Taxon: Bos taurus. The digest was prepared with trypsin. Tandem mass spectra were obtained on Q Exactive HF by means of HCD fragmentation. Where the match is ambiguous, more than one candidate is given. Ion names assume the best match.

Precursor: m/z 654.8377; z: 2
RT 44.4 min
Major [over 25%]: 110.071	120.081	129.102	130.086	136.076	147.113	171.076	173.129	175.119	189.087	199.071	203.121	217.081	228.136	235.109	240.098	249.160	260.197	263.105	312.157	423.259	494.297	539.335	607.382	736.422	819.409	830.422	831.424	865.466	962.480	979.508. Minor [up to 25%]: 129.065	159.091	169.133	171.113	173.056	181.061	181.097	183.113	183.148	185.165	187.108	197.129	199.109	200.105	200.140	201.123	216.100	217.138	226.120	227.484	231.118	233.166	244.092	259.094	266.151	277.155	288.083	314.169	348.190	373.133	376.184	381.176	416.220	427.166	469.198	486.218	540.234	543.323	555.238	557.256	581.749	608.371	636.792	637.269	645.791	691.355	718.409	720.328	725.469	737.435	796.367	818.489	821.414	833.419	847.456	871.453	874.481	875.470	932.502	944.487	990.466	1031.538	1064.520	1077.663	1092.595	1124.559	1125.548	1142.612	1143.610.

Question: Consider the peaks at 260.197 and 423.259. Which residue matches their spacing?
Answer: The spacing comes out at 163.062. That corresponds to tyrosine (Y), residue mass 163.063.

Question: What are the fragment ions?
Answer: y1 = 147.11 | y2 = 260.20 | y3 = 423.26 | y4 = 494.30 | y5 = 607.38 | y6 = 736.42 | y7 = 865.47 | y8 = 979.51 | y9 = 1092.60 | b2 = 217.08 | y1-H2O = 129.10 | y1-NH3 = 130.09 | y6-H2O = 718.41 | y7-H2O = 847.46 | y8-NH3 = 962.48 | b2-H2O = 199.07 | b3-H2O = 312.16 | b5-H2O = 555.24 | a2 = 189.09 | int ELA = 314.17 | int LAY = 348.19 | int NEE = 373.13 | int LNEE = 486.22 | Y immonium = 136.08

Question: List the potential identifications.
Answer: ESLNEELAYLK
Estimated probability: 99%
Other possibilities: none

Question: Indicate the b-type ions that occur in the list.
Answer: b2.

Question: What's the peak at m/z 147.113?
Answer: It is y1 at m/z 147.113: the last residue (K), charge 1+.